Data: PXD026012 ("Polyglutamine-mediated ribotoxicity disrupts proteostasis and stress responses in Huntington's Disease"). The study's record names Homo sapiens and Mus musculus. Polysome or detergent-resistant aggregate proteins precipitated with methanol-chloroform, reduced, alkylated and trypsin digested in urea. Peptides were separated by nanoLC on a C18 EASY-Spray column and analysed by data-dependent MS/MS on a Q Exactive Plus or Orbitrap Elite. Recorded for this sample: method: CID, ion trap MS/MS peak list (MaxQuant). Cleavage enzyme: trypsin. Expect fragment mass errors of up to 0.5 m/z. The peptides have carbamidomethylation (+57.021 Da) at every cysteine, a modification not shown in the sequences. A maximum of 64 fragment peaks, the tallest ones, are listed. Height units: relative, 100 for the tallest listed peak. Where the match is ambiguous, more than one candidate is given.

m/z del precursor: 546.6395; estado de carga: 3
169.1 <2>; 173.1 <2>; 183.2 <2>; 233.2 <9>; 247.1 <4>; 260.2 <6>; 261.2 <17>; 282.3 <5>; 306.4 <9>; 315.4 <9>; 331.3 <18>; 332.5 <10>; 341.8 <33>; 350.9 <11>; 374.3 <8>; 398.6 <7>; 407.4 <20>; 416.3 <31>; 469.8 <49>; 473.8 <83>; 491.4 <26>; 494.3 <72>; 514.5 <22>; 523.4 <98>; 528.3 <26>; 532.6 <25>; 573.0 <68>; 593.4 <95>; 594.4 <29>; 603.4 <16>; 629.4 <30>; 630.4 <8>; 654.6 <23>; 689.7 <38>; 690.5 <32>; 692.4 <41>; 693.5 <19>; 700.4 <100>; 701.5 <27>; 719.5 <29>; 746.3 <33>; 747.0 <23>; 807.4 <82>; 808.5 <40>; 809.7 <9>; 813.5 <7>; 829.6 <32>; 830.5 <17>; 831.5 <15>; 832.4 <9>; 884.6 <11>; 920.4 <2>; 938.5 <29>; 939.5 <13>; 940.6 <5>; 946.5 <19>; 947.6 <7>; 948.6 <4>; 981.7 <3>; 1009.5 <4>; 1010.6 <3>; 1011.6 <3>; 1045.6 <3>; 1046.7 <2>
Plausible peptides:
1) [Carbamyl]-RKTVTAMDVVYALK (65%)
2) RK[Carbamyl]TVTAMDVVYALK (20%)
The doubt is over which residue is modified.
Ions assigned for the leading candidate: y2 260.2, b5++ 315.4, y3 331.3, b6++ 350.9, b7-H2O++ 407.4, b7++ 416.3, y8++ 469.8, b8++ 473.8, y4 494.3, b9++ 523.4, b4 528.3, b10++ 573.0, y5 593.4, y5 M+1 594.4, b5 629.4, b5 M+1 630.4, b11++ 654.6, b12++ 689.7, y6 692.4, y6 M+1 693.5, b6 700.4, b6 M+1 701.5, b13++ 746.3, y7 807.4, y7 M+1 808.5, b7-H2O 813.5, y8-H2O 920.4, y8 938.5, y8 M+1 939.5, b8 946.5, b8 M+1 947.6, y9 1009.5, y9 M+1 1010.6, b9 1045.6, b9 M+1 1046.7